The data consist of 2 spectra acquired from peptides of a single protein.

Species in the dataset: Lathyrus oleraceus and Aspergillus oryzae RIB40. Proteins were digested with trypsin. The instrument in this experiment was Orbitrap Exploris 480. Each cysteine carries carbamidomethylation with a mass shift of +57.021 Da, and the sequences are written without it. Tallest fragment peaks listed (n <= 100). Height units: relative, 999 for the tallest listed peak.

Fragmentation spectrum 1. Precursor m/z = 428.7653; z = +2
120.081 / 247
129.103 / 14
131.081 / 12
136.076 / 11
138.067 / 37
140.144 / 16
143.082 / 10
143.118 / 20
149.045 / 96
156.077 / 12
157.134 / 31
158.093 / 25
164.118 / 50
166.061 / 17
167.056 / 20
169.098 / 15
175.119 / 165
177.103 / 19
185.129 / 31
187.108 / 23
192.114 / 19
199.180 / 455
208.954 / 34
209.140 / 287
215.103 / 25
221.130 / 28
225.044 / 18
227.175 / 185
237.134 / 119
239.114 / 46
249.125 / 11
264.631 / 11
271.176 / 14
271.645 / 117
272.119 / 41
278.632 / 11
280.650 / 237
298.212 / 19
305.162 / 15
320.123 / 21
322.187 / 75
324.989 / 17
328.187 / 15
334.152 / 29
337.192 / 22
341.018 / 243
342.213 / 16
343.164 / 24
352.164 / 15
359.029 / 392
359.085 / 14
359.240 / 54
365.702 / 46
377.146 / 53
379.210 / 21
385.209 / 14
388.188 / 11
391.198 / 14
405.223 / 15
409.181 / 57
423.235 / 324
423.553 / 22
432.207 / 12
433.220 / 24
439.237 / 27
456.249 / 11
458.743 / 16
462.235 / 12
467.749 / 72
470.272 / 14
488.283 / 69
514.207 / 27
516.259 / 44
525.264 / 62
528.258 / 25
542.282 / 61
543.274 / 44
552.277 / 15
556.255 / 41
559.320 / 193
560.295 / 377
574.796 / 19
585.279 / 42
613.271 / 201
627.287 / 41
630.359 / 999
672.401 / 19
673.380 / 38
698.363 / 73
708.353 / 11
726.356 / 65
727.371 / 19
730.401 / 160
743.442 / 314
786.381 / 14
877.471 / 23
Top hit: ILAAEALR
P(correct): 0.99
Alternative assignments: -
Fragment ions: y6 = 630.359, a2 = 199.180, y7 = 743.442, y5 = 559.320, b2 = 227.175, y1 = 175.119, y4 = 488.283, y3 = 359.240, y1-NH3 = 158.093, AAEA internal = 343.164, b3 = 298.212, y3-NH3 = 342.213, LAAE internal = 385.209, y2-NH3 = 271.176, y4-H2O = 470.272
Apparently also in the isolation window: HVDGFGIHTFR (3+, m/z 429.22): b2 = 237.134, y2 = 322.187, b3 = 352.164, b4 = 409.181, y3 = 423.235, b5 = 556.255, y4 = 560.295, b6 = 613.271, y5 = 673.380, b7 = 726.356, y6 = 730.401, y7 = 877.471

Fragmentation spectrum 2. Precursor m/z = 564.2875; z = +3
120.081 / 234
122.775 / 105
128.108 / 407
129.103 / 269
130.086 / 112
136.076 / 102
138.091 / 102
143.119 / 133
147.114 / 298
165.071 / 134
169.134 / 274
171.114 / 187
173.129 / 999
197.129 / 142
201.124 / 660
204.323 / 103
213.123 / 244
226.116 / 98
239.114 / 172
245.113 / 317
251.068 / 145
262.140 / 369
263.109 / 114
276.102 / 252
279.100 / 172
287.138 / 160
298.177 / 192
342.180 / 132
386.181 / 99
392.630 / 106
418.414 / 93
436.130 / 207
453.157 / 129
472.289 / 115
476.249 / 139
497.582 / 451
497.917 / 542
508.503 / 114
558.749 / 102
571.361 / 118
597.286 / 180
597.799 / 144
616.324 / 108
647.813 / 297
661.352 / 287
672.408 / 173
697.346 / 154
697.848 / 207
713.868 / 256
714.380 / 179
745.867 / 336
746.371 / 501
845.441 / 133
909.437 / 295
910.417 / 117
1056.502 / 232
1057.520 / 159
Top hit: VTPVTHFTM[Oxidation]GGATIDK
P(correct): 0.99
Alternative assignments: -
Fragment ions: a2 = 173.129, b2 = 201.124, y14³⁺+i = 497.917, y14²⁺+i = 746.371, y14³⁺ = 497.582, y2 = 262.140, y14²⁺ = 745.867, y2-NH3 = 245.113, y1 = 147.114, y12²⁺ = 647.813, y9 = 909.437, y7 = 661.352, y1-H2O = 129.103, y14-CH4SO²⁺ = 713.868, F immonium = 120.081, y10 = 1056.502, y13²⁺+i = 697.848, b3 = 298.177, y11²⁺ = 597.286, GGAT internal = 287.138, y13²⁺ = 697.346, y9-CH4SO = 845.441, y1-NH3 = 130.086, THF internal = 386.181

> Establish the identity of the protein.
Fumarate reductase (AO090003000831, Q2UKF3, Aspergillus oryzae).

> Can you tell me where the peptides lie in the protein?
ILAAEALR (307-314), VTPVTHFTMGGATIDK (438-453).

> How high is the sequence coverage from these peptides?
The coverage comes to 24 of 513 residues, or 5%.